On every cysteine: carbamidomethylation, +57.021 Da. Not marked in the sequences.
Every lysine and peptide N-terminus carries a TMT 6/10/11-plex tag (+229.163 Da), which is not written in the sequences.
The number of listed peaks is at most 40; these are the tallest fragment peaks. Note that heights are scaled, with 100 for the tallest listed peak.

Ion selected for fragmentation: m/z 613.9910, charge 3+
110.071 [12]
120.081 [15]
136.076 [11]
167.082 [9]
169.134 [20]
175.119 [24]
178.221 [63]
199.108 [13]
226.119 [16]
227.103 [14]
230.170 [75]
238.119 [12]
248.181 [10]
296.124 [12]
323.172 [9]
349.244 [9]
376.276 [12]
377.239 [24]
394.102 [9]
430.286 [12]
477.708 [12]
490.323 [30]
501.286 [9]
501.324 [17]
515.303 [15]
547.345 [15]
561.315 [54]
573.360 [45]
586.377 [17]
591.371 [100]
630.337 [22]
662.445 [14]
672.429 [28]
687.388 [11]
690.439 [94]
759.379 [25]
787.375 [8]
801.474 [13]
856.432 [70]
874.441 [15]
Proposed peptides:
#1 FLTVPVPES[Phospho]PAFAR - very strong
Mods: phosphorylation on S9 | Molecular formula: C81[13C]4H132N18[15N]O24P | Protein: Killer cell lectin-like receptor subfamily G member 2 (Klrg2, Q3UM83) | Measured neutral mass: 1838.951 Da
Peak labels: 120.08 (immonium F), 175.12 (y1), 199.11 (PE-CO internal), 227.10 (PE internal), 230.17 (tag ion), 349.24 (a1), 377.24 (b1), 394.10 (PES[Phospho] internal), 477.71 (y8^2), 490.32 (b2), 561.32 (y5), 573.36 (b3-H2O), 591.37 (b3), 630.34 (y6-H3PO4), 662.45 (a4), 672.43 (b4-H2O), 690.44 (b4), 759.38 (y7-H3PO4), 856.43 (y8-H3PO4)

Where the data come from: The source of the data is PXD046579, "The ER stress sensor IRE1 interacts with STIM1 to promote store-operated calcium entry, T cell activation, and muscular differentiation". Derived from Mus musculus. Conditions of this sample: strain: mouse embryonic fibroblasts; material: cells; medium: 25 mM glucose medium; extract: Fe-NTA phosphopeptide enrichment; mixed genotypes: IRE1 knockout and IRE1 knockout with IRE1-HA re-expression. Enzyme: trypsin. The instrument was Orbitrap Fusion Lumos, and the fragmentation method was HCD.